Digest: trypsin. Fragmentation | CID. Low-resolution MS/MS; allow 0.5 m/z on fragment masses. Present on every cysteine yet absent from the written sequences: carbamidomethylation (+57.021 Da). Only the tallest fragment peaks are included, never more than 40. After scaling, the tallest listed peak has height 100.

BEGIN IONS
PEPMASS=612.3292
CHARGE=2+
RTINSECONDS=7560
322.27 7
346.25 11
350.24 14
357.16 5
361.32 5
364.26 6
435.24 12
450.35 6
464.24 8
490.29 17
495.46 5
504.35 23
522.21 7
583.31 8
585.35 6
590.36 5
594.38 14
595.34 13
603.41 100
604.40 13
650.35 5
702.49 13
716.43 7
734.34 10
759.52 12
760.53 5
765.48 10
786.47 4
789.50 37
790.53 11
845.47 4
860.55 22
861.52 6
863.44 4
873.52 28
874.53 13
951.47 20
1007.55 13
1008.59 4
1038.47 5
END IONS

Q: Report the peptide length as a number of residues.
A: Length: 11 residues.

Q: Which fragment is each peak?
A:
y3: 361.32
y4: 490.29
y6: 702.49
y7: 789.50
y8: 860.55
y9: 1007.55
b3: 364.26
b4: 435.24
b5: 522.21
b7: 734.34
b8: 863.44
y5-H2O: 585.35
y9-H2O++: 495.46
b3-H2O: 346.25
b7-H2O: 716.43
b8-H2O: 845.47
y9++ or b5-H2O: 504.35
y7 isotope: 790.53
y8 isotope: 861.52
y9 isotope: 1008.59

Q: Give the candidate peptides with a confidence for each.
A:
- DTFASVIETLK [0.99]